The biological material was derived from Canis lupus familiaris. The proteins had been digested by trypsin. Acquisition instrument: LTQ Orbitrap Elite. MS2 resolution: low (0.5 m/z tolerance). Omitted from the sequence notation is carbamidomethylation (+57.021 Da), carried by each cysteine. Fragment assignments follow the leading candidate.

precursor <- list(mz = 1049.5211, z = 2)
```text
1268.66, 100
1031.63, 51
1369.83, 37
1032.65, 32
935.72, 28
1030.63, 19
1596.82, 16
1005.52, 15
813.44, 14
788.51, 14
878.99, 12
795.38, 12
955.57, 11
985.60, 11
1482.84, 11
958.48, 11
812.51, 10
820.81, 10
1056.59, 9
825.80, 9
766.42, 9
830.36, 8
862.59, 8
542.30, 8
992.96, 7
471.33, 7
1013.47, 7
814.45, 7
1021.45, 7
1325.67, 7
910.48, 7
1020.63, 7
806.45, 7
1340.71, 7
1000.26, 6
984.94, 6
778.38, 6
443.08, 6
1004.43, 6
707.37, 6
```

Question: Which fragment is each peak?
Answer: y8 = 955.57; y9 = 1056.59; y11 = 1268.66; y12 = 1369.83; y13 = 1482.84; y14 = 1596.82; y15++ = 878.99; y16++ = 935.72; y17++ = 1000.26; b7 = 830.36; b7-H2O = 812.51; b7-NH3 = 813.44; b8-NH3 = 910.48; b12-NH3 = 1340.71; b7-NH3 isotope = 814.45

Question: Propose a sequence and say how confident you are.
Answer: {"VEICNLTPDTLTSESYKK": "almost certain"}